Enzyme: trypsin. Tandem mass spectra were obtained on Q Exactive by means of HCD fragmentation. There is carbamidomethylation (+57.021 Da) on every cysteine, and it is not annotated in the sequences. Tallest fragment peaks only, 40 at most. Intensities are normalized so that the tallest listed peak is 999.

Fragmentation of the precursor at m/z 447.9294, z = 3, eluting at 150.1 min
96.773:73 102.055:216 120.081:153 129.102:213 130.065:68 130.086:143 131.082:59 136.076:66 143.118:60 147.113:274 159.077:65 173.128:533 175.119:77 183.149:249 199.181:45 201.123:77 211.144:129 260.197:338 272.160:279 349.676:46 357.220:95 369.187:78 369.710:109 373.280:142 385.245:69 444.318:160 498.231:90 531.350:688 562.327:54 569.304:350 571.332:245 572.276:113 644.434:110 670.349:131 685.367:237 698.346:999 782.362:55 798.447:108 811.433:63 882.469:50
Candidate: [+42.0106]-DIRAAEISAILK
ID confidence: 99%
Theoretical neutral mass: 1340.7664 Da
Intensity explained: 70%
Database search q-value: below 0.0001
Neutral mass: 1340.766 Da
Order not shown by the fragments: D1-A5
Fragment assignments: 698.346 = b6 | 531.350 = y5 | 173.128 = int IS-CO | 569.304 = b5 | 260.197 = y2 | 272.160 = int ISA | 147.113 = y1 | 102.055 = E immonium | 129.102 = y1-H2O | 444.318 = y4 | 130.086 = y1-NH3 | 373.280 = y3 | 670.349 = a6 | 644.434 = y6 | 201.123 = int IS | 385.245 = int ISAI | 159.077 = int SA | 811.433 = b7 | 131.082 = int SA-CO | 349.676 = b6++